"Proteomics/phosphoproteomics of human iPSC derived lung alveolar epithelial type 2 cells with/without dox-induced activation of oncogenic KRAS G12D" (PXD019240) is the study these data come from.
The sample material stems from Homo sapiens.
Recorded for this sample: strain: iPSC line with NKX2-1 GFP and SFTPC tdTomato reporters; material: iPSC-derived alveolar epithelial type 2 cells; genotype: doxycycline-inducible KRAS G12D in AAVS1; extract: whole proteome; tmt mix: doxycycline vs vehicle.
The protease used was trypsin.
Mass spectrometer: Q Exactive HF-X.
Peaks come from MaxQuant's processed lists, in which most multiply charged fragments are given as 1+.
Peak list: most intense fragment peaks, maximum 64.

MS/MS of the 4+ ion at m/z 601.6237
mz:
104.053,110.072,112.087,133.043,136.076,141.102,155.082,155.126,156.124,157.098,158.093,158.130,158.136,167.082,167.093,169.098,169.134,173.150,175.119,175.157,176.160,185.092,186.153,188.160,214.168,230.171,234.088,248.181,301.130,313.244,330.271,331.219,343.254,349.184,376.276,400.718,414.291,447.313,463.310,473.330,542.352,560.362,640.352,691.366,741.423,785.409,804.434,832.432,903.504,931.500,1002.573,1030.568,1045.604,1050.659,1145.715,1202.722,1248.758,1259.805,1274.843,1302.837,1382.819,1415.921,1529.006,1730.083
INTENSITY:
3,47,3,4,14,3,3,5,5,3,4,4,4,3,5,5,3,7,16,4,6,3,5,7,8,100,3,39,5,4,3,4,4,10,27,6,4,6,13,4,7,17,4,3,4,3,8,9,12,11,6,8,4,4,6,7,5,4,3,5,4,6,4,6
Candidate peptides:
  (tmt)-TK(tmt)EAGK(tmt)ILSNNPSK(tmt) (prob. 99%)
Formula: C95[13C]16H191N23[15N]4O30
Monoisotopic mass: 2402.4668 Da
Precursor error: -0.5 ppm
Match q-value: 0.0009
Protein: Glutathione synthetase (GSS, P48637)
Position in protein: 173-186
Order taken from the database: K2-K6, S9-N10
Matched peaks: 376.276 (y1); 463.310 (y2); 560.362 (y3); 331.219 (b1); 1302.837 (b6); 1415.921 (b7); 1529.006 (b8); 1730.083 (b10); 542.352 (y3-H2O); 1274.843 (a6); 230.171 (intact tag)